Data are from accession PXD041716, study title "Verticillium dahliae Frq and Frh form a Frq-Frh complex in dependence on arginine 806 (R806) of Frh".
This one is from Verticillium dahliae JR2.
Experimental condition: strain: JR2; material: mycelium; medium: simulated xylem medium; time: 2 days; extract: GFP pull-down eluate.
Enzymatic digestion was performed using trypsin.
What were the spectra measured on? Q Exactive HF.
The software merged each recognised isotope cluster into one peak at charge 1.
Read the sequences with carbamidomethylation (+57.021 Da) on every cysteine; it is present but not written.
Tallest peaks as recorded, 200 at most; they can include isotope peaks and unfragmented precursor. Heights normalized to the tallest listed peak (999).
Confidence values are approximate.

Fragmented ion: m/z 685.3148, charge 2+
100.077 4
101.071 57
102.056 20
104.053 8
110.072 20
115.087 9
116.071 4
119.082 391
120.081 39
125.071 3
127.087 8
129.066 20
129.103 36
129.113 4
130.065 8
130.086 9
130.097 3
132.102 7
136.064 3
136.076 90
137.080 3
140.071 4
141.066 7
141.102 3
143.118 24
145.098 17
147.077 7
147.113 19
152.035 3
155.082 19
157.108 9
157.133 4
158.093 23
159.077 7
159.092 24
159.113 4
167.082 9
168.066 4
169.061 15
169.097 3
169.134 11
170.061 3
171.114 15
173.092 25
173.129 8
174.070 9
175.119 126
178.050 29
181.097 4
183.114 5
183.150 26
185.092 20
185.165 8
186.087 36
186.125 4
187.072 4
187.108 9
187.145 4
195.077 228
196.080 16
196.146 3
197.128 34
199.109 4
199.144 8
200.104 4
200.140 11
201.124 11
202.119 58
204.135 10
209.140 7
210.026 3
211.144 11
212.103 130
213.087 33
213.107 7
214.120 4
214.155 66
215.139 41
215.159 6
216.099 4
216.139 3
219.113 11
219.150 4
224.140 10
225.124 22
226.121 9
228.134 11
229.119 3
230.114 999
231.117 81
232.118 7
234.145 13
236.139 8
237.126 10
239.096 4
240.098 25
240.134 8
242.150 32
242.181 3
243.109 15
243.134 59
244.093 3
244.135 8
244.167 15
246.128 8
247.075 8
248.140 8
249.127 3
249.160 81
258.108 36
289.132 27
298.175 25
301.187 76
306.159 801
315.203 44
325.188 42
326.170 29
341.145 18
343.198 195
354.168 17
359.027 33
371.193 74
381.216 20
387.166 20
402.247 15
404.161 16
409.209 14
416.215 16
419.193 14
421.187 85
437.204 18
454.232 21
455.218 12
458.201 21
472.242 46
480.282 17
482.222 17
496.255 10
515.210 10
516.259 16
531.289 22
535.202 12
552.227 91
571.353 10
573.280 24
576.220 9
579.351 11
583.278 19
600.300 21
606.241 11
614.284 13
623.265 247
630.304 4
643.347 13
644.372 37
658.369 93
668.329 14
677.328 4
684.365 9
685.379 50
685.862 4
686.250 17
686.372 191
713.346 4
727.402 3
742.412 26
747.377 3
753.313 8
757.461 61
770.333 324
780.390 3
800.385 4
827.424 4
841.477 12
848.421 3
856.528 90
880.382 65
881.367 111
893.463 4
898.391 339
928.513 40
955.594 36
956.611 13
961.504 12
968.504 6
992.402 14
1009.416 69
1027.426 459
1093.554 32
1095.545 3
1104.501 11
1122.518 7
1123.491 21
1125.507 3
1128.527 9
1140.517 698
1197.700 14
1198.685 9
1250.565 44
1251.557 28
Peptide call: TQLEQFAMDMR
Estimated probability: 0.99
PTMs: none | Formula: C57H92N16O19S2 | Monoisotopic mass: 1368.6166 Da | Intensity explained: 67% | Backbone bonds with an ion: 9 of 10 | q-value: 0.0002 | Stretches of unproven order: T1-Q2
Peak assignments: 175.119 y1; 306.159 y2; 421.187 y3; 552.227 y4; 623.265 y5; 770.333 y6; 898.391 y7; 1027.426 y8; 1140.517 y9; 230.114 b2; 343.198 b3; 472.242 b4; 600.300 b5; 157.108 y1-H2O; 158.093 y1-NH3; 289.132 y2-NH3; 404.161 y3-NH3; 535.202 y4-NH3; 606.241 y5-NH3; 753.313 y6-NH3; 880.382 y7-H2O; 881.367 y7-NH3; 1009.416 y8-H2O; 1122.518 y9-H2O; 1123.491 y9-NH3; 1250.565 y10-H2O; 212.103 b2-H2O; 213.087 b2-NH3; 325.188 b3-H2O; 326.170 b3-NH3; 454.232 b4-H2O; 455.218 b4-NH3; 583.278 b5-NH3; 202.119 a2; 315.203 a3; 214.155 internal QL-CO; 215.139 internal LE-CO; 219.113 internal FA; 225.124 internal LE-H2O; 240.098 internal EQ-H2O; 242.150 internal QL; 243.134 internal LE; 247.075 internal MD; 258.108 internal EQ; 371.193 internal QLE; 101.071 Q immonium; 102.056 E immonium; 104.053 M immonium; 120.081 F immonium; 129.113 R immonium; 213.107 b2-H2O M+1; 215.159 internal QL-CO M+1; 231.117 b2 M+1; 232.118 b2 M+2; 244.135 internal LE M+1